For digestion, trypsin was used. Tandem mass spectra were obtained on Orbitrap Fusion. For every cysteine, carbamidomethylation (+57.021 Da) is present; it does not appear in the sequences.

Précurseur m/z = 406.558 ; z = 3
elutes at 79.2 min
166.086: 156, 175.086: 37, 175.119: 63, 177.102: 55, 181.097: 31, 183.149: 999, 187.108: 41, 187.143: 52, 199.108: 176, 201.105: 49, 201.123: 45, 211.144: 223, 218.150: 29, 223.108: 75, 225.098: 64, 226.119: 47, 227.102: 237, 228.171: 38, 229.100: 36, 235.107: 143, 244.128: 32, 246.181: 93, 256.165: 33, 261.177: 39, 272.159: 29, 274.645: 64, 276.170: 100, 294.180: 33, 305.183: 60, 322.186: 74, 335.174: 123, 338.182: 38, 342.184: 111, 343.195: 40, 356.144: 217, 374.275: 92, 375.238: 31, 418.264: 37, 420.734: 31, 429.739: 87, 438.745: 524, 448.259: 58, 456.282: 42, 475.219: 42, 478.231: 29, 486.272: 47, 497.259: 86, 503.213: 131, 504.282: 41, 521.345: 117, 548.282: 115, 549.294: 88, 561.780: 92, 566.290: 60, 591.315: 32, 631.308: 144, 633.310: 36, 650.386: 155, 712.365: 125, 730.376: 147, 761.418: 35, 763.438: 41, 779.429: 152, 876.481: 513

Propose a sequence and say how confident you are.
MPIPEEFKVK
Estimated confidence: 0.99

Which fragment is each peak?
{"a2": 201.105, "y2-H2O": 228.171, "b2": 229.100, "y2": 246.181, "y4^2+": 261.177, "b3": 342.184, "internal PEE": 356.144, "y3": 374.275, "internal FKV": 375.238, "y7-H2O^2+": 429.739, "y7^2+": 438.745, "b8-NH3^2+": 478.231, "internal PEEF": 503.213, "internal EFKV": 504.282, "y4": 521.345, "internal PEEFK": 631.308, "y5": 650.386, "internal PEEFKV": 730.376, "y6-H2O": 761.418, "y6": 779.429, "y7": 876.481}
Likely also present: LDKVLTTLGMK, 3+, precursor 406.91. Ions: y3 335.174, y4 448.259, b4 456.282, y7 763.438